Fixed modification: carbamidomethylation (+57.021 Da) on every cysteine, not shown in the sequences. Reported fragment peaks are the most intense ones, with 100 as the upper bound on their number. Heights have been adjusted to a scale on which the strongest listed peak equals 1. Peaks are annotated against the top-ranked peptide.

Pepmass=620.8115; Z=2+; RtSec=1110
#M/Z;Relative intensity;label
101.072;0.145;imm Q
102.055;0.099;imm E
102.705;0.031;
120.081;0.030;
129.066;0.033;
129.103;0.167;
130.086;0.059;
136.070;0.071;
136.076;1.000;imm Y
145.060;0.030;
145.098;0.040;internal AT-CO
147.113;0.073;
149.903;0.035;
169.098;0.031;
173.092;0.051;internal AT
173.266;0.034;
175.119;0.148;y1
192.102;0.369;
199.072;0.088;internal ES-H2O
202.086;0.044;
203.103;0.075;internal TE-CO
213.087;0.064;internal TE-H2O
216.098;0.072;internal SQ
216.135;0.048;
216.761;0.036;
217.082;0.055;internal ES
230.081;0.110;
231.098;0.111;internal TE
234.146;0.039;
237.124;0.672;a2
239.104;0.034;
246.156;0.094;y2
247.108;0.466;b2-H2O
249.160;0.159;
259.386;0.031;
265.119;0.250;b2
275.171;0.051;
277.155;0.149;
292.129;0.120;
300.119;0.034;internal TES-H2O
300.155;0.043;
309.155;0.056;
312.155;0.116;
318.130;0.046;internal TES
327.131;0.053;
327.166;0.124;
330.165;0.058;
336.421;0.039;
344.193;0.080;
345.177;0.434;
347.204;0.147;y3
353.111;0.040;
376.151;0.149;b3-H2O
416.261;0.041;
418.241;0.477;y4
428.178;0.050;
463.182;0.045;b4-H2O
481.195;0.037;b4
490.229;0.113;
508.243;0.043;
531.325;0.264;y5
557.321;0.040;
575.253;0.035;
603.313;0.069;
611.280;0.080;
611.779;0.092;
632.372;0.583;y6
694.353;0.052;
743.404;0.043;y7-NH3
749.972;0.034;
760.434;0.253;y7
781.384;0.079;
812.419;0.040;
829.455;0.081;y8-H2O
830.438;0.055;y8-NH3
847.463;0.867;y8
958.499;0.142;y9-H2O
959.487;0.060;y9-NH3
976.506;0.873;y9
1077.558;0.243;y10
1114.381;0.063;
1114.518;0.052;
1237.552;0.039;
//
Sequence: YTESQTIATAR
Confidence: firm
Mods: none; Elemental formula: C52H85N15O20; Calculated monoisotopic mass: 1239.6095 Da; Mass error: -0.9 ppm; Matched intensity: 68%; Bond coverage: 10 of 10; Protein: Putative succinate-semialdehyde dehydrogenase [NADP(+)] 2 (gabD2, P9WNX7); Protein positions: 475-485; Organism: Mycobacterium tuberculosis; Order not fixed by the main ion series: none

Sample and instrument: Species in the dataset: Homo sapiens and Mycobacterium tuberculosis H37Rv. Sample conditions: material: exhaled breath condensate; extract: total protein, trypsin digest. Digestion protease: trypsin. Which instrument? Q Exactive HF-X.